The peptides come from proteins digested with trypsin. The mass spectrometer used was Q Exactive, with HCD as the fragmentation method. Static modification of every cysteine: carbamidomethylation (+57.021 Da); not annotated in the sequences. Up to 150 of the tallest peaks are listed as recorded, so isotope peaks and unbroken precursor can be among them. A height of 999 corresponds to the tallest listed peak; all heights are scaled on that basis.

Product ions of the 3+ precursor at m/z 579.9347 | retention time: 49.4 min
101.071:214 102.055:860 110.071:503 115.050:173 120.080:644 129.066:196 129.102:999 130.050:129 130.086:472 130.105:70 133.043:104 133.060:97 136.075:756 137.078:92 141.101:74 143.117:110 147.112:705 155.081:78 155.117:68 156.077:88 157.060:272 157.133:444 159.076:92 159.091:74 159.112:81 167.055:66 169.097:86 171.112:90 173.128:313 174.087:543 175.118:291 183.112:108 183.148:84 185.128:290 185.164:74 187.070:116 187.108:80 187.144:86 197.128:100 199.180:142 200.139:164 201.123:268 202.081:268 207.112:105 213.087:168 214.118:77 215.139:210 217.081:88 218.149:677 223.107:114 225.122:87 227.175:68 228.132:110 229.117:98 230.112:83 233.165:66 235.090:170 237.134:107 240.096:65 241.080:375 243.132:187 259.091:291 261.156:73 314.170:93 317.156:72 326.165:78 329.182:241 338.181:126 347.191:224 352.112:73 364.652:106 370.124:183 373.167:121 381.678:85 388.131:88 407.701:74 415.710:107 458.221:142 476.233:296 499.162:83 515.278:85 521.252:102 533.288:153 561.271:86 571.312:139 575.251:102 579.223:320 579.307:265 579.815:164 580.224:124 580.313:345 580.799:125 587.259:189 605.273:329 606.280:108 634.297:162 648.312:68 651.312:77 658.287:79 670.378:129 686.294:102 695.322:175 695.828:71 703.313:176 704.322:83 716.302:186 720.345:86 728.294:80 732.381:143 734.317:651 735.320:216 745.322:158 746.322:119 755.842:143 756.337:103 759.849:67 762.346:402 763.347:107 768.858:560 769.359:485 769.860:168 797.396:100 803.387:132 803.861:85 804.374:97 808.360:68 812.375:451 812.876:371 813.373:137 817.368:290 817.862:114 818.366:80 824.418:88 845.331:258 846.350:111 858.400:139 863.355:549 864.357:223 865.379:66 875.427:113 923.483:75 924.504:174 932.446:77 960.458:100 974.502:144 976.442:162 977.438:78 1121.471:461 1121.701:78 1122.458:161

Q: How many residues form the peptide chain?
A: Residue count: 14.

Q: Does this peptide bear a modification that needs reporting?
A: No modification to report.

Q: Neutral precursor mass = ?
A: The m/z less the proton mass (1.00728), all multiplied by 3, is 1736.782 Da.

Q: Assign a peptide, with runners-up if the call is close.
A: NSFREQLEEEEEAK (firm, 99%)

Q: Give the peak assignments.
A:
101.07 → immonium Q
102.06 → immonium E
120.08 → immonium F
129.10 → y(1)-H2O
130.09 → y(1)-NH3
130.11 → y(1)-H2O iso1
147.11 → y(1)
174.09 → a(2)
200.14 → y(2)-H2O
201.12 → y(2)-NH3
202.08 → b(2)
215.14 → internal-LE-CO
218.15 → y(2)
225.12 → internal-LE-H2O
241.08 → internal-EE-H2O
243.13 → internal-LE
259.09 → internal-EE
329.18 → y(3)-H2O
347.19 → y(3)
370.12 → internal-EEE-H2O
373.17 → b(6)-NH3++
381.68 → b(6)++
388.13 → internal-EEE
458.22 → y(4)-H2O
476.23 → y(4)
561.27 → internal-FREQ
587.26 → y(5)-H2O
605.27 → y(5)
606.28 → y(5) iso1
634.30 → b(5)
695.32 → y(11)++
695.83 → y(11)++ iso1
716.30 → y(6)-H2O
734.32 → y(6)
735.32 → y(6) iso1
745.32 → b(6)-NH3
746.32 → b(6)-NH3 iso1
759.85 → y(12)-H2O++
762.35 → b(6)
763.35 → b(6) iso1
768.86 → y(12)++
769.36 → y(12)++ iso1
769.86 → y(12)++ iso2
803.86 → y(13)-NH3++
812.38 → y(13)++
812.88 → y(13)++ iso1
813.37 → y(13)++ iso2
858.40 → b(7)-NH3
863.36 → y(7)
864.36 → y(7) iso1
875.43 → b(7)
976.44 → y(8)
977.44 → y(8) iso1

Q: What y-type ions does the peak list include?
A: y1, y2, y3, y4, y5, y6, y7, y8, y11, y12 and y13.